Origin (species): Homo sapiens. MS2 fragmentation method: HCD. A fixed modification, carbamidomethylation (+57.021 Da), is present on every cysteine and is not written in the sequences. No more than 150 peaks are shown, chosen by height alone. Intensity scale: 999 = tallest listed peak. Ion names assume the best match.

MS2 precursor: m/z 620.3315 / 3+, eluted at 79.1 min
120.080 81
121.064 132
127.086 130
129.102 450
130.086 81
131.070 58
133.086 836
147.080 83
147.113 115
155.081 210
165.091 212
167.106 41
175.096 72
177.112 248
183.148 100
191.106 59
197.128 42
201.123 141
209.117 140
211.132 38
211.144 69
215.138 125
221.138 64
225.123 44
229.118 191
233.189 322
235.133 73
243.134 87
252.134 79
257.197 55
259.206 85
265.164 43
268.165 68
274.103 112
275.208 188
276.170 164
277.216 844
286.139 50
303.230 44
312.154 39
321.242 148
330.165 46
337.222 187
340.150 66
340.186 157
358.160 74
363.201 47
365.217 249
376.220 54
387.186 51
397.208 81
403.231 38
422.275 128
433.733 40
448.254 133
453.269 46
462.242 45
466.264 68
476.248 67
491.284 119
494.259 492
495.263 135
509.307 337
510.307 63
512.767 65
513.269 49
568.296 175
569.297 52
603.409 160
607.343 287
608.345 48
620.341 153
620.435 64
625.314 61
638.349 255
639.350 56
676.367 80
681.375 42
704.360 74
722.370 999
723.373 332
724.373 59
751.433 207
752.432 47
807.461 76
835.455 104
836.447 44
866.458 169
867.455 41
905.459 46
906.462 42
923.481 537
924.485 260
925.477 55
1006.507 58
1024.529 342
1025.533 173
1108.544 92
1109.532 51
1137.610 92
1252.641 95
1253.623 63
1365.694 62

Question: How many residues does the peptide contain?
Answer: It contains 17 residues.

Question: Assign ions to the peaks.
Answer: b7 (722.370), y8 (923.481), b5 (494.259), y1-H2O (129.102), y9 (1024.529), y4 (509.307), b7 iso1 (723.373), b6 (607.343), y8 iso1 (924.485), y5 (638.349), b4 (365.217), b2 (155.081), y6 (751.433), int. LD (229.118), y2 (275.208), a4 (337.222), int. PLELD (568.296), y9 iso1 (1025.533), y7 (866.458), int. FK (276.170), int. PLE (340.186), int. LD-CO (201.123), b5 iso1 (495.263), a2 (127.086), y3 (422.275), int. LT (215.138), y1 (147.113), int. TGD (274.103), b8 (835.455), int. PL-CO (183.148), y11 (1252.641), b11 (1108.544), y10 (1137.610), int. LE (243.134), imm F (120.080), int. GPLE (397.208), y1-NH3 (130.086), b3 (252.134), a8 (807.461), int. ELD (358.160), b7-H2O (704.360), int. PL (211.144), int. GPL (268.165), a5 (466.264), b5-H2O (476.248), int. ELD-H2O (340.150), y9++ (512.767), y4 iso1 (510.307), b7 iso2 (724.373), y5 iso1 (639.350), y2-H2O (257.197), y6++ (376.220), int. PLELD iso1 (569.297), int. DLTG (387.186), int. GDL (286.139), y9++ iso1 (513.269), b6 iso1 (608.345), y6 iso1 (752.432), int. SFK (363.201), int. PLEL (453.269), int. DLT (330.165), y8++ (462.242), int. LE-H2O (225.123), int. LT-H2O (197.128), int. PLELDL (681.375), y7 iso1 (867.455), y7++ (433.733), int. DLT-H2O (312.154)

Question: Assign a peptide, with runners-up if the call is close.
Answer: PGPLELDLTGDLESFKK, secure

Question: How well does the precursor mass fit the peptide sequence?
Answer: Referenced to the computed m/z of 620.3314, the error is +0.1 ppm.

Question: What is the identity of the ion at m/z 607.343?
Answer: The annotation at m/z 607.343 is b6, which stands for the first 6 residues (PGPLEL), charge 1+.